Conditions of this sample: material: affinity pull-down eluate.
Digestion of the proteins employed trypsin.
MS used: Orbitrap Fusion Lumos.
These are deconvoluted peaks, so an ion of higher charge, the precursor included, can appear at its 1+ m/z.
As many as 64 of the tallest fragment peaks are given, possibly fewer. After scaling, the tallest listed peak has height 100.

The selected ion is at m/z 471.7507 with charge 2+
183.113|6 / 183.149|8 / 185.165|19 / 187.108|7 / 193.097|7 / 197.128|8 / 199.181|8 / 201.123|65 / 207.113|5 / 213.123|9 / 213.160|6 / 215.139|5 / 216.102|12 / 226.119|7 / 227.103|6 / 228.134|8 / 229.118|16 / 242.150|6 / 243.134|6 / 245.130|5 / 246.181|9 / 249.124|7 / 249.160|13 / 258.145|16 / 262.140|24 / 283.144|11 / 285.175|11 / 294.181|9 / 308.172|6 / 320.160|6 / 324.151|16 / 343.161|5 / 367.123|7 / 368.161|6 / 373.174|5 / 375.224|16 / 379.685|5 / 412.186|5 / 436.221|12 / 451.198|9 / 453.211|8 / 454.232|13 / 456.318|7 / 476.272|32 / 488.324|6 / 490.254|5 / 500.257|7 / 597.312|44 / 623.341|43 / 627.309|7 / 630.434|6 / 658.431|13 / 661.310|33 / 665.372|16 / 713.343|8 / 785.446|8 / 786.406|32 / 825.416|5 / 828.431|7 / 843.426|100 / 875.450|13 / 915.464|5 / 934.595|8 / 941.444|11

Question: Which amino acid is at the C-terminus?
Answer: Lysine (K).

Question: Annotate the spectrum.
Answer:
  262.140 y2
  375.224 y3
  476.272 y4
  623.341 y5
  786.406 y6
  843.426 y7
  320.160 b3
  825.416 y7-H2O
  368.161 int(GYF)
  412.186 int(YFT)

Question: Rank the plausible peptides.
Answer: VGYFTLDK, secure, 99%

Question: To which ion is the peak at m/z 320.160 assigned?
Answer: The peak at m/z 320.160 is b3: the first 3 residues (VGY), charge 1+.

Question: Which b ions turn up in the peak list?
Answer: b3.

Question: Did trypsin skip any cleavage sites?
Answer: It has none.